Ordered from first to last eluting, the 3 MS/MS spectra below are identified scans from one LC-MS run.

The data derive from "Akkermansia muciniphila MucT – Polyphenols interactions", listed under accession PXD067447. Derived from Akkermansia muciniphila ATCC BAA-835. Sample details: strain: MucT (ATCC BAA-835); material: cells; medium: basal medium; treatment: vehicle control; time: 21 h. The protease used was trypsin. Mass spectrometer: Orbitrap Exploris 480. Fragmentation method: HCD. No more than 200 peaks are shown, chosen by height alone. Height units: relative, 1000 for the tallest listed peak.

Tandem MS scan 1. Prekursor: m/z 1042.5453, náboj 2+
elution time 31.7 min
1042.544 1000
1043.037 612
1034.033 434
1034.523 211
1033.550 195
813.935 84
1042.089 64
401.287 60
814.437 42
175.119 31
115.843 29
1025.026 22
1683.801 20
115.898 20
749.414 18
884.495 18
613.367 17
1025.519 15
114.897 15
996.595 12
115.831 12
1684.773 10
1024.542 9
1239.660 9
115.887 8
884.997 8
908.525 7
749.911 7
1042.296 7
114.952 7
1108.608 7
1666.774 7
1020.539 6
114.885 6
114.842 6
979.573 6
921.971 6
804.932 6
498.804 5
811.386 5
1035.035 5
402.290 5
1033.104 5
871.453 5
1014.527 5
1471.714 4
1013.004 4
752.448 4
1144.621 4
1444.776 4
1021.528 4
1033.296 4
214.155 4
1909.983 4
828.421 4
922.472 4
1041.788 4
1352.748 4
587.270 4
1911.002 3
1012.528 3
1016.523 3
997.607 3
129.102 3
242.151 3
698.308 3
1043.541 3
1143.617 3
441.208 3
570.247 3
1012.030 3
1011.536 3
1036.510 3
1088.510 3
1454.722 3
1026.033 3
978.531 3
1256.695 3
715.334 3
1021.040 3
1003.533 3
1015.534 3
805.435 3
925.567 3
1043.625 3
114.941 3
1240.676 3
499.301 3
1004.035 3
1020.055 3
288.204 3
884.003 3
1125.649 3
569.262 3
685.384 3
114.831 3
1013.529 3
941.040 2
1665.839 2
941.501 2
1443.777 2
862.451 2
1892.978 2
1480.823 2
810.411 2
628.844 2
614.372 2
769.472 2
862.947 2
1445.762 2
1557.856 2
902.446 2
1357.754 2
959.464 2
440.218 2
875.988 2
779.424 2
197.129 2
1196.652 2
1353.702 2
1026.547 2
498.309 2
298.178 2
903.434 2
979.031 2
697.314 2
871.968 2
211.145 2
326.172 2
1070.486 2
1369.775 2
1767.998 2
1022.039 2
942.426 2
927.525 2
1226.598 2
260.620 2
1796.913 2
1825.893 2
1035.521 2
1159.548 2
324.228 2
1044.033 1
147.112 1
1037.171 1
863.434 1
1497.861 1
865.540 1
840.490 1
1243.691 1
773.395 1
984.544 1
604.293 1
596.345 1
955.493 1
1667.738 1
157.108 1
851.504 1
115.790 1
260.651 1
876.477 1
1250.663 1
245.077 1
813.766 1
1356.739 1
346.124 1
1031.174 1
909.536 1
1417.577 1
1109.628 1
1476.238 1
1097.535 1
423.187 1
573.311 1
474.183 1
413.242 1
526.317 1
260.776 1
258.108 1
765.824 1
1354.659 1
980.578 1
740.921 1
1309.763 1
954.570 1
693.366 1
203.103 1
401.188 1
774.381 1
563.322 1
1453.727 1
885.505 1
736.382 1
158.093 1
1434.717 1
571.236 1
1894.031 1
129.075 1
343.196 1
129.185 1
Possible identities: {"QLTDEQLMEAGVRPDLIR": "90%"}
Modifications: none
Organism: Akkermansia muciniphila
Matched peaks: 157.11 -> y1-H2O | 158.09 -> y1-NH3 | 175.12 -> y1 | 214.16 -> a2 | 242.15 -> b2 | 245.08 -> int DE | 258.11 -> int EQ | 288.20 -> y2 | 326.17 -> b3-NH3 | 343.20 -> b3 | 346.12 -> int TDE | 401.29 -> y3 | 402.29 -> y3 isotope | 440.22 -> b4-H2O | 474.18 -> int TDEQ | 498.80 -> y9 2+ | 499.30 -> y9 2+ isotope | 563.32 -> y10 2+ | 569.26 -> b5-H2O | 587.27 -> b5 | 596.35 -> y5-NH3 | 613.37 -> y5 | 614.37 -> y5 isotope | 628.84 -> y11 2+ | 685.38 -> y12 2+ | 697.31 -> b6-H2O | 749.41 -> y13 2+ | 749.91 -> y13 2+ isotope | 752.45 -> y6-NH3 | 769.47 -> y6 | 804.93 -> y14-H2O 2+ | 805.44 -> y14-H2O 2+ isotope | 811.39 -> b7-NH3 | 813.94 -> y14 2+ | 814.44 -> y14 2+ isotope | 851.50 -> y7-NH3 | 862.45 -> y15-H2O 2+ | 862.95 -> y15-H2O 2+ isotope | 871.45 -> y15 2+ | 908.53 -> y8-NH3 | 909.54 -> y8-NH3 isotope | 921.97 -> y16 2+ | 922.47 -> y16 2+ isotope | 942.43 -> b8-NH3 | 955.49 -> b17 2+ | 979.57 -> y9-NH3 | 980.58 -> y9-NH3 isotope | 996.60 -> y9 | 1034.03 -> p-NH3 2+ | 1042.54 -> p 2+ | 1043.04 -> p 2+ isotope | 1043.54 -> p 2+ 2nd isotope | 1044.03 -> p 2+ 3rd isotope | 1070.49 -> b9-H2O | 1108.61 -> y10-NH3 | 1239.66 -> y11-NH3 | 1471.71 -> b13 | 1666.77 -> b15-NH3 | 1683.80 -> b15 | 1909.98 -> b17
Probable second peptide in the scan: TTLPILSNVKIEAENGQVR, 2+, precursor 1041.58. Ions: 203.10 -> b2 | 413.24 -> b4 | 573.31 -> y5 | 773.40 -> y7 | 1143.62 -> y10

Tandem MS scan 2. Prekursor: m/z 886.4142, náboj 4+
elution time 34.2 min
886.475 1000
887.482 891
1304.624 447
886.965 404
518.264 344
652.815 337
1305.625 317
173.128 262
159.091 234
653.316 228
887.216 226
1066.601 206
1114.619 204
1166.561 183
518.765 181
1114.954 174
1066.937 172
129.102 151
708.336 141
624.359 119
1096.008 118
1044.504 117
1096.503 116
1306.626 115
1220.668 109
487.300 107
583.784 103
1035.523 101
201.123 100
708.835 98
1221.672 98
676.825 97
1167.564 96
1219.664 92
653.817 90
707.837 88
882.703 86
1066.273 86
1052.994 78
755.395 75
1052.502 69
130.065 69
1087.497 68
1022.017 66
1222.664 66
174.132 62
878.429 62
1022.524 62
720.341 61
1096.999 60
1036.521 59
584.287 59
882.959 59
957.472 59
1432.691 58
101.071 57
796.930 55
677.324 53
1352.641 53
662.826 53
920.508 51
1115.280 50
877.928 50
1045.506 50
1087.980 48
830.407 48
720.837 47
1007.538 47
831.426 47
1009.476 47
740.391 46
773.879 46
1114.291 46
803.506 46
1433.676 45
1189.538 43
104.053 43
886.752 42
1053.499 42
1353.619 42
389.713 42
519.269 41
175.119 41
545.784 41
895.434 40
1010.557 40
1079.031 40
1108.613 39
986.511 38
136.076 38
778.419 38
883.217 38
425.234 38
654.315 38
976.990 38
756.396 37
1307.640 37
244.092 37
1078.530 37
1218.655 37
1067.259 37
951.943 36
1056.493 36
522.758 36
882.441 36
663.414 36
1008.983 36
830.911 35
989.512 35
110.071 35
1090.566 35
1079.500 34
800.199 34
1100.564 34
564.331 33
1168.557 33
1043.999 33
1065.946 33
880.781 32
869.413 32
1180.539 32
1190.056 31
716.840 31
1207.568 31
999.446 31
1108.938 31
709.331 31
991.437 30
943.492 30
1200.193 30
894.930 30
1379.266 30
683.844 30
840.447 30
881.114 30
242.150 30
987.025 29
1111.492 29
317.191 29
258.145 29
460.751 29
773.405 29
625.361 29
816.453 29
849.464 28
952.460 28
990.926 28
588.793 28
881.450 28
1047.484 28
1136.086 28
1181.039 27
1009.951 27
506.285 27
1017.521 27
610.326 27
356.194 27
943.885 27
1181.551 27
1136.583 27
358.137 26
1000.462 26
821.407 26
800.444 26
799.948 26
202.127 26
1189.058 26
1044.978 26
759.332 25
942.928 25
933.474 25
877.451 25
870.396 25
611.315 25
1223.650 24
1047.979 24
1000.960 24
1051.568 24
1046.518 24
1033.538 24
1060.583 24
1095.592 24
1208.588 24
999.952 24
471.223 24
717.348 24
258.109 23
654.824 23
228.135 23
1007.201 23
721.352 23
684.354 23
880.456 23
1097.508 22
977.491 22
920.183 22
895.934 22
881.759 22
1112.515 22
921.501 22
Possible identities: {"GALKGHVDAADMWSSNNENLQPYSAMMHGLAAR": "99%"}
Modifications: none
Organism: Akkermansia muciniphila
Matched peaks: 101.07 -> a2 | 104.05 -> M immonium | 110.07 -> H immonium | 136.08 -> Y immonium | 159.09 -> W immonium | 175.12 -> y1 | 228.14 -> int NL | 242.15 -> b3 | 244.09 -> int NE | 258.11 -> int DAA | 317.19 -> y3 | 356.19 -> int NLQ | 358.14 -> int NNE | 389.71 -> b8 2+ | 425.23 -> b9 2+ | 460.75 -> b10 2+ | 471.22 -> int NENL | 487.30 -> y5 | 518.26 -> b11 2+ | 518.77 -> b11 2+ isotope | 519.27 -> b11 2+ 2nd isotope | 522.76 -> y10 2+ | 564.33 -> b6 | 583.78 -> b12 2+ | 584.29 -> b12 2+ isotope | 624.36 -> y6 | 625.36 -> y6 isotope | 652.82 -> y12 2+ | 653.32 -> y12 2+ isotope | 653.82 -> y12 2+ 2nd isotope | 654.32 -> y12 2+ 3rd isotope | 676.83 -> b13 2+ | 677.32 -> b13 2+ isotope | 707.84 -> y13-H2O 2+ | 708.34 -> y13-NH3 2+ | 708.84 -> y13-NH3 2+ isotope | 709.33 -> y13-NH3 2+ 2nd isotope | 716.84 -> y13 2+ | 717.35 -> y13 2+ isotope | 720.34 -> b14 2+ | 720.84 -> b14 2+ isotope | 755.40 -> y7 | 756.40 -> y7 isotope | 778.42 -> b8 | 821.41 -> y15-H2O 2+ | 830.41 -> y15 2+ | 830.91 -> y15 2+ isotope | 849.46 -> b9 | 869.41 -> y8-NH3 | 894.93 -> y16 2+ | 895.43 -> y16 2+ isotope | 895.93 -> y16 2+ 2nd isotope | 920.51 -> b10 | 951.94 -> y17 2+ | 957.47 -> y9 | 990.93 -> b19-NH3 2+ | 991.44 -> b19-NH3 2+ isotope | 999.45 -> b19 2+ | 999.95 -> b19 2+ isotope | 1000.46 -> b19 2+ 2nd isotope | 1000.96 -> b19 2+ 3rd isotope | 1008.98 -> y18 2+ | 1009.48 -> y18 2+ isotope | 1017.52 -> b11-H2O | 1035.52 -> b11 | 1036.52 -> b11 isotope | 1044.50 -> y10 | 1045.51 -> y10 isotope | 1046.52 -> y10 2nd isotope | 1047.48 -> b20-NH3 2+ | 1047.98 -> b20-NH3 2+ isotope | 1052.50 -> y19 2+ | 1087.50 -> y20-NH3 2+ | 1096.01 -> y20 2+ | 1096.50 -> y20 2+ isotope | 1097.00 -> y20 2+ 2nd isotope | 1097.51 -> y20 2+ 3rd isotope | 1111.49 -> b21-NH3 2+ | 1166.56 -> b12 | 1167.56 -> b12 isotope | 1168.56 -> b12 2nd isotope | 1180.54 -> y21-NH3 2+ | 1181.04 -> y21-NH3 2+ isotope | 1181.55 -> p 3+ | 1189.06 -> y21 2+ | 1207.57 -> y11 | 1304.62 -> y12 | 1305.63 -> y12 isotope | 1306.63 -> y12 2nd isotope | 1307.64 -> y12 3rd isotope | 1352.64 -> b13 | 1432.69 -> y13

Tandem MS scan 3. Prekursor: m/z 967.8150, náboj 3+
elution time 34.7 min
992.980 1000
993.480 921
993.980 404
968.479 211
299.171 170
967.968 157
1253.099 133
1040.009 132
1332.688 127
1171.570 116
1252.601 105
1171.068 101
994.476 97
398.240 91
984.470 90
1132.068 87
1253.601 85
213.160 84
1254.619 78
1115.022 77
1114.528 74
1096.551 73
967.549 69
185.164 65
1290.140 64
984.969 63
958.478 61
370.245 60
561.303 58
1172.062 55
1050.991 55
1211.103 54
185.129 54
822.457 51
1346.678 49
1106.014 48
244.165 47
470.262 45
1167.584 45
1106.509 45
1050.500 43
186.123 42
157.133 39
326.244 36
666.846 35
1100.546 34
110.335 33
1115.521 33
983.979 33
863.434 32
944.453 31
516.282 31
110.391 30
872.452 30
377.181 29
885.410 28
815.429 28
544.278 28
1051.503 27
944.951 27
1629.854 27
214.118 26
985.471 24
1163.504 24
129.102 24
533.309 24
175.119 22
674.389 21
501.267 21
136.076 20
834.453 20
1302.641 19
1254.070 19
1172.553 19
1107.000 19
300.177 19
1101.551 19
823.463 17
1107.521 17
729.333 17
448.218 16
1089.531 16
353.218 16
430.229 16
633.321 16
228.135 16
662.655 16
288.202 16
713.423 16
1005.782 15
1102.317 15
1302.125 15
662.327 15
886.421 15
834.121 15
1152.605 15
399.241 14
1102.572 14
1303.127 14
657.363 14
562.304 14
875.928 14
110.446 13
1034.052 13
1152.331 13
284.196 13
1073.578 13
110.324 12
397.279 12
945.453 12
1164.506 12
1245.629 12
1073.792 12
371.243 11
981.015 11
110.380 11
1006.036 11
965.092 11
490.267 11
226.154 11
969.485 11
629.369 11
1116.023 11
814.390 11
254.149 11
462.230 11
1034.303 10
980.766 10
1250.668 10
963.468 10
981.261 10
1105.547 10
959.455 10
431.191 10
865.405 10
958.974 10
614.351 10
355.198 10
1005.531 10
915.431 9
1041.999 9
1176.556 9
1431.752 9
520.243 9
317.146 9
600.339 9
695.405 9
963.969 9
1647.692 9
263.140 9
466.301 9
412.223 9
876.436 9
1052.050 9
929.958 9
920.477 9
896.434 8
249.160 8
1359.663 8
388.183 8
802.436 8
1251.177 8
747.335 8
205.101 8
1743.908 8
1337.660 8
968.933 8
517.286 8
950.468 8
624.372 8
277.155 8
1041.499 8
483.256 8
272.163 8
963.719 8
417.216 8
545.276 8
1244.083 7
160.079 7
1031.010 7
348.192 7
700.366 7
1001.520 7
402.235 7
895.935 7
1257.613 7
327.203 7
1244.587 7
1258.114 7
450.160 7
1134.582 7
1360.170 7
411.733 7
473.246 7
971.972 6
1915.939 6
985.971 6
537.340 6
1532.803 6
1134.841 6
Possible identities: {"ALNVYIQDPPYAVNQDYDAVSFSRR": "99%"}
Modifications: none
Organism: Akkermansia muciniphila
Matched peaks: 136.08 -> Y immonium | 157.13 -> a2 | 175.12 -> y1 | 185.13 -> b2 | 186.12 -> int NV-CO | 214.12 -> int NV | 228.14 -> int LN | 249.16 -> int YI-CO | 263.14 -> int VY | 277.16 -> int YI | 299.17 -> b3 | 300.18 -> b3 isotope | 327.20 -> int LNV | 370.25 -> a4 | 377.18 -> int NVY | 398.24 -> b4 | 399.24 -> b4 isotope | 411.73 -> y7 2+ | 448.22 -> int YAVN | 490.27 -> int LNVY | 520.24 -> int YIQD | 533.31 -> a5 | 544.28 -> b5-NH3 | 545.28 -> int PYAVN | 561.30 -> b5 | 562.30 -> b5 isotope | 657.36 -> b6-NH3 | 674.39 -> b6 | 729.33 -> y12 2+ | 802.44 -> b7 | 814.39 -> y14 2+ | 822.46 -> y7 | 823.46 -> y7 isotope | 895.94 -> y15 2+ | 896.43 -> y15 2+ isotope | 944.45 -> y16 2+ | 944.95 -> y16 2+ isotope | 945.45 -> y16 2+ 2nd isotope | 983.98 -> y17-H2O 2+ | 984.47 -> y17-NH3 2+ | 984.97 -> y17-NH3 2+ isotope | 985.47 -> y17-NH3 2+ 2nd isotope | 985.97 -> y17-NH3 2+ 3rd isotope | 992.98 -> y17 2+ | 993.48 -> y17 2+ isotope | 993.98 -> y17 2+ 2nd isotope | 994.48 -> y17 2+ 3rd isotope | 1041.50 -> y18-H2O 2+ | 1042.00 -> y18-H2O 2+ isotope | 1050.50 -> y18 2+ | 1100.55 -> y9 | 1101.55 -> y9 isotope | 1106.01 -> y19-NH3 2+ | 1106.51 -> y19-NH3 2+ isotope | 1114.53 -> y19 2+ | 1115.02 -> y19 2+ isotope | 1115.52 -> y19 2+ 2nd isotope | 1116.02 -> y19 2+ 3rd isotope | 1171.07 -> y20 2+ | 1171.57 -> y20 2+ isotope | 1172.06 -> y20 2+ 2nd isotope | 1172.55 -> y20 2+ 3rd isotope | 1244.08 -> y21-NH3 2+ | 1244.59 -> y21-NH3 2+ isotope | 1252.60 -> y21 2+ | 1253.10 -> y21 2+ isotope | 1253.60 -> y21 2+ 2nd isotope | 1257.61 -> b11-NH3 | 1302.13 -> y22 2+